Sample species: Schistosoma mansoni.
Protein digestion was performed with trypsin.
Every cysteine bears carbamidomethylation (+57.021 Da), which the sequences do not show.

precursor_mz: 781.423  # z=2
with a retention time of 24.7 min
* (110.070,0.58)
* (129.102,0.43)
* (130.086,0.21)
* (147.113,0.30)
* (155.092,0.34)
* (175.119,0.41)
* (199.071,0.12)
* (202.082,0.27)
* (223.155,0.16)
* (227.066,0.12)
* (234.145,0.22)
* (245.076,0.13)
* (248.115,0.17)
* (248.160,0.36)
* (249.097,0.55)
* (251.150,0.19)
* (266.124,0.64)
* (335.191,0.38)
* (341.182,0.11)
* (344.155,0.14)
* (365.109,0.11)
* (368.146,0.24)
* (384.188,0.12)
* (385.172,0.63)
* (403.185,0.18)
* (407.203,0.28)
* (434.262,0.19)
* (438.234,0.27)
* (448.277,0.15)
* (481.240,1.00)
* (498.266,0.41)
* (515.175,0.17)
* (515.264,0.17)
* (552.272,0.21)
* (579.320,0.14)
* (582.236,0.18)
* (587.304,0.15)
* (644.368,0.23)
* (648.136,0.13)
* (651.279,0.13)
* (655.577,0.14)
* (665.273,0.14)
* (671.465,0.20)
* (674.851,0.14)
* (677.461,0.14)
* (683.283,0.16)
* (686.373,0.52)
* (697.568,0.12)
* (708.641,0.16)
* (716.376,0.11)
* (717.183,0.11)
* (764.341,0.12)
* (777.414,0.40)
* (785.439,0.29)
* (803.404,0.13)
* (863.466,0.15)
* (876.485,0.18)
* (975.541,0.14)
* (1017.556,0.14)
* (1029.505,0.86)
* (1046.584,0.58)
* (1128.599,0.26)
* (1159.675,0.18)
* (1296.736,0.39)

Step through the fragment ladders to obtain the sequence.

The precursor ion at m/z 781.423 carries charge 2+, so its neutral mass is 1560.831 Da.

y ions in order from the C-terminus, measured from water plus a proton (19.018):
y1 147.113: +128.095 = K
y2 234.145: +87.032 = S
y3 335.191: +101.046 = T
y4 434.262: +99.071 = V
y? 777.414: +343.152 = an unassigned stretch
y? 876.485: +99.071 = V
y? 975.541: +99.056 = V
y? 1046.584: +71.043 = A
y? 1159.675: +113.091 = L/I
y? 1296.736: +137.061 = H
Last y -> MH+ (whole peptide): 265.10 = tentatively H + Q, order unknown

Take a proton (1.007) as the start and read the b series from the N-terminus:
b2 266.124: +265.117 = tentatively H + Q, order unknown
b3 403.185: +137.061 = H
b5 587.304: +184.119 = tentatively A + L/I, order unknown
b6 686.373: +99.069 = V
b7 785.439: +99.066 = V
b? 1128.599: +343.160 = an unassigned stretch

Partial sequence: [gap 265.117]HLAVV[gap 343.160]VTSK. L = Leu or Ile.

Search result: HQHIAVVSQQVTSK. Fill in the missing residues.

265.117: HQ, 265.117 by calculation
343.160: SQQ, 343.149 by calculation
Its calculated mass is 1560.837 Da, and the precursor gives 1560.831.

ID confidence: 99%
Marked peaks: 266.124 b_2, 385.172 b_3-H2O, 1046.584 y_10, 110.070 imm. H, 249.097 b_2-NH3, 686.373 b_6, 129.102 y_1-H2O, 498.266 b_4-H2O, 777.414 y_7, 1296.736 y_12, 335.191 y_3, 147.113 y_1, 785.439 b_7, 1128.599 b_10, 234.145 y_2, 130.086 y_1-NH3, 434.262 y_4, 251.150 HI internal, 403.185 b_3, 876.485 y_8, 1159.675 y_11, 248.115 b_2-H2O, 223.155 HI-CO internal, 587.304 b_5, 344.155 SQQ internal, 975.541 y_9